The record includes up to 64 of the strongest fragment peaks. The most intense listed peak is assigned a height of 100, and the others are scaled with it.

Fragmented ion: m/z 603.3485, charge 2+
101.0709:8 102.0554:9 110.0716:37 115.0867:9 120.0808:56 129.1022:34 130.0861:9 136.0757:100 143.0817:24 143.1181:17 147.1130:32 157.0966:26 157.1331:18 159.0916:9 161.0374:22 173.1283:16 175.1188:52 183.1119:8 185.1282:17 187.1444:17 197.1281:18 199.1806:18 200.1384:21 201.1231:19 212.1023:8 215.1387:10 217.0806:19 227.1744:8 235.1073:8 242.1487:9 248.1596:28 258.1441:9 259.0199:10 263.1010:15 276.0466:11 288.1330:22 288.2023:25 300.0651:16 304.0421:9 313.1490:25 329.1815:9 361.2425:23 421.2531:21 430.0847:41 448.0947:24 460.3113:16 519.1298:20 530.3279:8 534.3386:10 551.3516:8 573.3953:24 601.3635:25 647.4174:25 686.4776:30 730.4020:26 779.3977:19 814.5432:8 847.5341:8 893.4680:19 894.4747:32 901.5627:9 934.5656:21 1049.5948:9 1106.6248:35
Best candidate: VGDSSLLIFVR
Chance of being right: 0.99
Other contenders: none in contention
Elemental formula: C55H92N14O16
Mass error: +0.7 ppm
Intensity explained: 23%
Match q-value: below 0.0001
Protein match: GAS2-like protein 1 (GAS2L1, Q99501)
Protein positions: 237-247
Taxon: Homo sapiens
Assignments:
| m/z | ion |
|---|---|
| 175.1188 | y1 |
| 421.2531 | y3 |
| 534.3386 | y4 |
| 647.4174 | y5 |
| 847.5341 | y7 |
| 934.5656 | y8 |
| 1049.5948 | y9 |
| 1106.6248 | y10 |
| 157.0966 | b2 |
| 129.1022 | a2 |
| 120.0808 | immonium F |

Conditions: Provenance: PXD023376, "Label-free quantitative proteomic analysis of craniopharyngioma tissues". The sample derives from Homo sapiens. The sample: material: tumor tissue; clinical group: adamantinomatous craniopharyngioma. Digestion: trypsin. Fragmentation was carried out by HCD, with Q Exactive Plus as the instrument.